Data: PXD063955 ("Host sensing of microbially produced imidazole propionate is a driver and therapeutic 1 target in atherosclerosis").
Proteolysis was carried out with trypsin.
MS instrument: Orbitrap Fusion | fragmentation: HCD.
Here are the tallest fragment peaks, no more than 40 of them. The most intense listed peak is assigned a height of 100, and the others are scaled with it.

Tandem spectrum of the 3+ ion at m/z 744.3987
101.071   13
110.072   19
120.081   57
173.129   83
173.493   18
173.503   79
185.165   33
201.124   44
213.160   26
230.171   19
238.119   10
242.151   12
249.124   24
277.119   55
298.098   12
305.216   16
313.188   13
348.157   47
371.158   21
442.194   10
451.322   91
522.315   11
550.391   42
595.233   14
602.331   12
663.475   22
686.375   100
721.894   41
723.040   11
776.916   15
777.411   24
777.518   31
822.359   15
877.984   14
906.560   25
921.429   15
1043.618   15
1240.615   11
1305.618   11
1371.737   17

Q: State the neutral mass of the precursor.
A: By the relation M = (m/z − 1.00728) × 3, M is 2230.174 Da.

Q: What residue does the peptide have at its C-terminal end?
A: K = lysine.

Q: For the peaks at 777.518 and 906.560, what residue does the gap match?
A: The spacing of 129.042 matches glutamate (E), whose residue mass is 129.043.

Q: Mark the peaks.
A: [(451.322, "y1 +K[TMTpro]"), (550.391, "y2 +V"), (663.475, "y3 +L"), (777.518, "y4 +N"), (906.560, "y5 +E"), (1043.618, "y6 +H"), (522.315, "y6²⁺"), (602.331, "y7²⁺ +C[Carbamidomethyl]"), (1371.737, "y9 +PA"), (686.375, "y9²⁺"), (721.894, "y10²⁺ +A"), (877.984, "y13²⁺ +ALQ"), (201.124, "b2 +TV"), (776.916, "y11-H2O²⁺"), (777.411, "y11-NH3²⁺"), (173.129, "a2"), (185.165, "int(LV-CO)"), (213.160, "int(LV)"), (242.151, "int(LQ)"), (249.124, "int(FE-CO)"), (277.119, "int(FE)"), (298.098, "int(C[Carbamidomethyl]H)"), (313.188, "int(ALQ)"), (348.157, "int(FEA)"), (595.233, "int(PAC[Carbamidomethyl]HE)"), (101.071, "imm. Q"), (110.072, "imm. H"), (120.081, "imm. F"), (305.216, "intact tag")]

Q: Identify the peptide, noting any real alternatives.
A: TVFEALQAPAC[Carbamidomethyl]HENLVK[TMTpro]
Match probability: 99%